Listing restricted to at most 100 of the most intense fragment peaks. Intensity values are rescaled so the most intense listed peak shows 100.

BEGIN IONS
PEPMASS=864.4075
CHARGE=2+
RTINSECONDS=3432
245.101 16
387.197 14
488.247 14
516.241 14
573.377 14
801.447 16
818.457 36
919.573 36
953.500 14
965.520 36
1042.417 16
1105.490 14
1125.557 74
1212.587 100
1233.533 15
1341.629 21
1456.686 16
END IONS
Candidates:
- LGTDESC[Carbamidomethyl]FNMILATR: 0.90
Monoisotopic mass: 1726.8018 Da
Precursor mass error: -0.8 ppm
Observed mass: 1726.800 Da
Residues whose order the peaks leave open: L1-D4, N9-M10, I11-R15
Fragment ions: 1212.587 [y10+], 1125.557 [y9+], 818.457 [y7+], 965.520 [y8+], 1341.629 [y11+], 573.377 [y5+]

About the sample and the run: Sample organism: Mus musculus. Sample details: time: adult. Proteins were cut into peptides with trypsin. Acquisition instrument: TripleTOF 5600.